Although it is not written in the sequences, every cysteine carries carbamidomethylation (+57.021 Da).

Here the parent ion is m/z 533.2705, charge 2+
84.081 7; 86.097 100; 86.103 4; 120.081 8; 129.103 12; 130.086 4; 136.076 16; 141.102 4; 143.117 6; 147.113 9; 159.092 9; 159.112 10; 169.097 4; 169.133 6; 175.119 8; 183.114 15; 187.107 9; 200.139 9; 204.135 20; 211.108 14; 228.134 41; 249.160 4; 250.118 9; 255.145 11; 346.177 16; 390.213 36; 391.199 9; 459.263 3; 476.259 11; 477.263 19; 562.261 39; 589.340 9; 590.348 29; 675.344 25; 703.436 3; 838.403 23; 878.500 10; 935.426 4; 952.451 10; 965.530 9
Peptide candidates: {"INYLGDWGK": 0.99}
PTMs: none
Chemical formula: C50H72N12O14
Theoretical neutral mass: 1064.5291 Da
Matched intensity: 67%
Bonds covered: 7 of 8
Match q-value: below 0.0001
Stretches of unproven order: G5-D6
Labelled peaks: imm. L/I 86.097; b2 228.134; y5 562.261; y3 390.213; y6 675.344; y7 838.403; y2 204.135; imm. Y 136.076; b2-NH3 211.108; y1-H2O 129.103; y8 952.451; b3 391.199; imm. W 159.092; a2 200.139; y1 147.113; y2-NH3 187.107; imm. K-NH3 84.081; y1-NH3 130.086; y8-NH3 935.426

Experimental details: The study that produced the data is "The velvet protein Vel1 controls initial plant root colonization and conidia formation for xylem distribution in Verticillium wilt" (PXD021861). Taxonomy: Verticillium dahliae JR2. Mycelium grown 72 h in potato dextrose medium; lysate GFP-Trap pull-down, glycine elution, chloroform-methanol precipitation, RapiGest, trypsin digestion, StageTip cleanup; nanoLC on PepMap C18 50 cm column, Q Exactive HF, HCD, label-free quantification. Recorded for this sample: strain: JR2; material: mycelium; medium: potato dextrose medium; time: 72 h growth; extract: GFP-Trap affinity pull-down. Enzymatic digestion was performed using trypsin. Analysis was carried out on Q Exactive HF. Note that fragments of known charge are reported as if singly charged.